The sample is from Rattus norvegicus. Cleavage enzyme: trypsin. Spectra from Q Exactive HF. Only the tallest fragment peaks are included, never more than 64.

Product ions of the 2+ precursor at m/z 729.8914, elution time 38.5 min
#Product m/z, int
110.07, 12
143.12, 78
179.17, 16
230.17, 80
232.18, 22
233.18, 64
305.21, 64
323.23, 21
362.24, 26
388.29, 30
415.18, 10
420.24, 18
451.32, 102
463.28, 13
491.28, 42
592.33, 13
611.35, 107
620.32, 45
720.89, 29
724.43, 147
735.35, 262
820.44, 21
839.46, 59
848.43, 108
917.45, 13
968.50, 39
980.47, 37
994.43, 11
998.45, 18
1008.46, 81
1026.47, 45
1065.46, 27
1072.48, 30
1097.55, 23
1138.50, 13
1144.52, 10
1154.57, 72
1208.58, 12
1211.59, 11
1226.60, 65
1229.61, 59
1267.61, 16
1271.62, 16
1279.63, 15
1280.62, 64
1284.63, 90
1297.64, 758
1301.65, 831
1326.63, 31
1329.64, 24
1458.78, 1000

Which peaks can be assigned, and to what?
{"1458.78": "precursor", "735.35": "b4", "724.43": "y3", "848.43": "b5", "611.35": "y2", "451.32": "y1", "1008.46": "b6", "305.21": "whole tag", "839.46": "y4", "620.32": "b3", "491.28": "b2", "968.50": "y5", "980.47": "a6", "720.89": "precursor-H2O^2+", "362.24": "b1", "1097.55": "y6", "820.44": "a5", "592.33": "a3", "463.28": "a2"}

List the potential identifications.
1. (+304.21)-GEEDLC(+57.02)K(+304.21) - 99%